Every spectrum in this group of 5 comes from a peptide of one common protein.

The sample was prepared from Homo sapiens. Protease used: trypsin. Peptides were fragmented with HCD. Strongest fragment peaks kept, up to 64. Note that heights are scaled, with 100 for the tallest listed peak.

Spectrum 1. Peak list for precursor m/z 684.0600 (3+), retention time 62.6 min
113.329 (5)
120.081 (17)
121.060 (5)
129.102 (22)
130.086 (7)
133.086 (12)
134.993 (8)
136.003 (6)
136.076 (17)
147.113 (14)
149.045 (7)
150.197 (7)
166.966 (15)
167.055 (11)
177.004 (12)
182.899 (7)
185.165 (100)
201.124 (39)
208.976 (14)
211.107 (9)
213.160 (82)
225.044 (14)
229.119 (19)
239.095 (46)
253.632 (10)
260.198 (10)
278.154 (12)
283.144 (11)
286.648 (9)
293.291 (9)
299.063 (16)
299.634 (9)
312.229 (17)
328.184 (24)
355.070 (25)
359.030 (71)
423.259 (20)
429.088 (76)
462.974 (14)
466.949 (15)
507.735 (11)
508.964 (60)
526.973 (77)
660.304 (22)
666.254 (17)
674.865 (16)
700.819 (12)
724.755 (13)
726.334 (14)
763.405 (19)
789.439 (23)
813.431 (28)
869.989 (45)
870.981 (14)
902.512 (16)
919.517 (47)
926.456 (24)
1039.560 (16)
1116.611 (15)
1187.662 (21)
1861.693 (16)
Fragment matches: 147.113: y1 +K; 260.198: y2 +L; 789.439: y7; 902.512: y8 +L; 1116.611: y10 +DV; 1187.662: y11 +A; 869.989: y15^2+; 919.517: y16^2+ +V; 213.160: b2 +IV; 312.229: b3 +V; 129.102: y1-H2O; 130.086: y1-NH3; 185.165: a2; 120.081: imm(F); 136.076: imm(Y)
Candidate peptides:
1) IVVLFYKADVLSEEAILK, 90%

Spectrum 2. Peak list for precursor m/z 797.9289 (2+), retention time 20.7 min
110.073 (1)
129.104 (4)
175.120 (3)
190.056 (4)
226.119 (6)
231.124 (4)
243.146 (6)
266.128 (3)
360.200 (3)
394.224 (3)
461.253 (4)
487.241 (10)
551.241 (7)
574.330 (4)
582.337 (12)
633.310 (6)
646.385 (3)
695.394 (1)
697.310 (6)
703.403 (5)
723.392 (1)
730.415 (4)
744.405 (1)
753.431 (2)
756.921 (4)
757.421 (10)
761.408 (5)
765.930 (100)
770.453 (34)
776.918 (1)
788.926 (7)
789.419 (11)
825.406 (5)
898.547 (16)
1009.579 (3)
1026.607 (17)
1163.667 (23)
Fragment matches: 175.120: y1 +R; 360.200: y3 +GQ; 574.330: y5 +LT; 770.453: y7 +PV; 898.547: y8 +K; 1026.607: y9 +Q; 1163.667: y10 +H; 582.337: y10^2+; 646.385: y11^2+ +K; 703.403: y12^2+ +N; 190.056: b1 +(+42.01)-M(+15.99); 697.310: b5; 825.406: b6 +K; 753.431: y7-NH3; 1009.579: y9-NH3; 551.241: b4-H2O; 633.310: b5-CH4SO; 761.408: b6-CH4SO; 765.930: parent-CH4SO^2+; 788.926: parent-H2O^2+; 789.419: parent-NH3^2+; 243.146: int NK; 394.224: int KHQ; 110.073: imm(H)
Candidate peptides:
1) (+42.01)-M(+15.99)NKHQKPVLTGQR, 99%

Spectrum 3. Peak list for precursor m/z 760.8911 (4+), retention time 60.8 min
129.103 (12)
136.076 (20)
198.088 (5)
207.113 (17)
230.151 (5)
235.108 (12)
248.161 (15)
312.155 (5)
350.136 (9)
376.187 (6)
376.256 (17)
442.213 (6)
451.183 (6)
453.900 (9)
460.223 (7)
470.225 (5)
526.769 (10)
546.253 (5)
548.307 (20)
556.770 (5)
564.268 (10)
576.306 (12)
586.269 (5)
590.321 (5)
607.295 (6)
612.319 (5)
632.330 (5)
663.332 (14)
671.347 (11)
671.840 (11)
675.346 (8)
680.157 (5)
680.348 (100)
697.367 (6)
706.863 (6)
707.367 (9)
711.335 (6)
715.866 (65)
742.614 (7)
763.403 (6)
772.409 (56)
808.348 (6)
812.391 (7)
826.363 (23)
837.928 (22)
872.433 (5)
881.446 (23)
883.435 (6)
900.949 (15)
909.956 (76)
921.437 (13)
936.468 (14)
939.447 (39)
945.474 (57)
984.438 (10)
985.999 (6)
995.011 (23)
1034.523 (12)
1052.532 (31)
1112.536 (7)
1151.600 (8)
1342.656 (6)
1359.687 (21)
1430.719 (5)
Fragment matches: 248.161: y2 +TK; 376.256: y3 +K; 548.307: y5 +GD; 663.332: y6 +D; 1359.687: y13; 680.348: y13^2+; 453.900: y13^3+; 1430.719: y14 +A; 715.866: y14^2+; 772.409: y15^2+ +L; 837.928: y16^2+ +M; 881.446: y17^2+ +S; 909.956: y18^2+ +G; 945.474: y19^2+ +A; 995.011: y20^2+ +V; 235.108: b2 +YA; 350.136: b3 +D; 451.183: b4 +T; 564.268: b5 +L; 711.335: b6 +F; 826.363: b7 +D; 939.447: b8 +I; 1052.532: b9 +L; 1151.600: b10 +V; 129.103: y1-H2O; 230.151: y2-H2O; 1342.656: y13-NH3; 671.347: y13-H2O^2+; 671.840: y13-NH3^2+; 706.863: y14-H2O^2+; 763.403: y15-H2O^2+; 872.433: y17-H2O^2+; 900.949: y18-H2O^2+; 936.468: y19-H2O^2+; 985.999: y20-H2O^2+; 546.253: b5-H2O; 808.348: b7-H2O; 921.437: b8-H2O; 1034.523: b9-H2O; 207.113: a2; 376.187: int LFD; 136.076: imm(Y); 707.367: y14-H2O^2+ M+1
Candidate peptides:
1) YADTLFDILVAGSMLAPGGTRIDDGDKTK, 99%

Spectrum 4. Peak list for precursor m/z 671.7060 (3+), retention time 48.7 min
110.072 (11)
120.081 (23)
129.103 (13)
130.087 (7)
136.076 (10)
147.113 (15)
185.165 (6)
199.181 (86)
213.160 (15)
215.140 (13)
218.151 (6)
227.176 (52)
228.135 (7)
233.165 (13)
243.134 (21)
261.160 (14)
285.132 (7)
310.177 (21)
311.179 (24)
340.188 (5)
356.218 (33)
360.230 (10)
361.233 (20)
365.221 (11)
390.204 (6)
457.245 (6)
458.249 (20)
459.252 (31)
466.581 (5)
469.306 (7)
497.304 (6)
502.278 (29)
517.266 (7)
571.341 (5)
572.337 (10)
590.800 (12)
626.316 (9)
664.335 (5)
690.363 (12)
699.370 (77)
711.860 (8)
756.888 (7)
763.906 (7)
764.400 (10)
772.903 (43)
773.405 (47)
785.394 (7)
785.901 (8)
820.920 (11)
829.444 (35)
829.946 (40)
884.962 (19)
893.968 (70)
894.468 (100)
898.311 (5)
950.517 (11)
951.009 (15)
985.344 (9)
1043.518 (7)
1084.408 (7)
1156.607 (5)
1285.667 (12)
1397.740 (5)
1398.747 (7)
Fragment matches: 147.113: y1 +K; 218.151: y2 +A; 365.221: y3 +F; 502.278: y4 +H; 1397.740: y12; 699.370: y12^2+; 772.903: y13^2+ +F; 829.444: y14^2+ +L; 893.968: y15^2+ +E; 950.517: y16^2+ +L; 227.176: b2 +LL; 356.218: b3 +E; 469.306: b4 +L; 129.103: y1-H2O; 130.087: y1-NH3; 785.394: y7-H2O; 690.363: y12-H2O^2+; 763.906: y13-H2O^2+; 884.962: y15-H2O^2+; 199.181: a2; 215.140: int LE-CO; 233.165: int LF-CO; 243.134: int LE; 261.160: int LF; 390.204: int ELF; 110.072: imm(H); 120.081: imm(F); 773.405: y13^2+ M+1; 829.946: y14^2+ M+1; 894.468: y15^2+ M+1; 1398.747: y12 M+1
Candidate peptides:
1) LLELFPVNRQSVDHFAK, 99%

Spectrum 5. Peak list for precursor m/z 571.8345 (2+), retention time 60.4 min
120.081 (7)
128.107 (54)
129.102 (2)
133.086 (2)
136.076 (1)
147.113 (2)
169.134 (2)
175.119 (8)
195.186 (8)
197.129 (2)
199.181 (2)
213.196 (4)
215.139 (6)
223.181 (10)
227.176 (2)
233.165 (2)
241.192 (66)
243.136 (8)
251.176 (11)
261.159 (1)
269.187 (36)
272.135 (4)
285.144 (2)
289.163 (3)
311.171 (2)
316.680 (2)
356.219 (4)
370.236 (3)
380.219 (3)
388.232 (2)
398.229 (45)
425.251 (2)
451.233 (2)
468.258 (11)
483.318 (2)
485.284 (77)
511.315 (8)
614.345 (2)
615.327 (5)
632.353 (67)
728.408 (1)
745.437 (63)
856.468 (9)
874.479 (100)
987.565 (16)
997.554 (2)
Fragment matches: 175.119: y1 +R; 289.163: y2 +N; 388.232: y3 +V; 485.284: y4 +P; 632.353: y5 +F; 316.680: y5^2+; 745.437: y6 +L; 874.479: y7 +E; 987.565: y8 +L; 269.187: b2 +(+42.01)-LL; 398.229: b3 +E; 511.315: b4 +L; 272.135: y2-NH3; 468.258: y4-NH3; 615.327: y5-NH3; 728.408: y6-NH3; 856.468: y7-H2O; 251.176: b2-H2O; 380.219: b3-H2O; 128.107: a1; 241.192: a2; 370.236: a3; 483.318: a4; 169.134: int PV-CO; 197.129: int PV; 215.139: int LE-CO; 233.165: int LF-CO; 243.136: int LE; 261.159: int LF; 311.171: int PVN; 356.219: int LEL; 120.081: imm(F)
Candidate peptides:
1) (+42.01)-LLELFPVNR, 99%

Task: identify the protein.
eIF5-mimic protein 1 (BZW2, Q9Y6E2).

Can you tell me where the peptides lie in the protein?
MNKHQKPVLTGQR (1-13), YADTLFDILVAGSMLAPGGTRIDDGDKTK (64-92), LLELFPVNR (216-224), LLELFPVNRQSVDHFAK (216-232), IVVLFYKADVLSEEAILK (363-380).

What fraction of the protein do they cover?
covered=77; length=419 residues; coverage=18%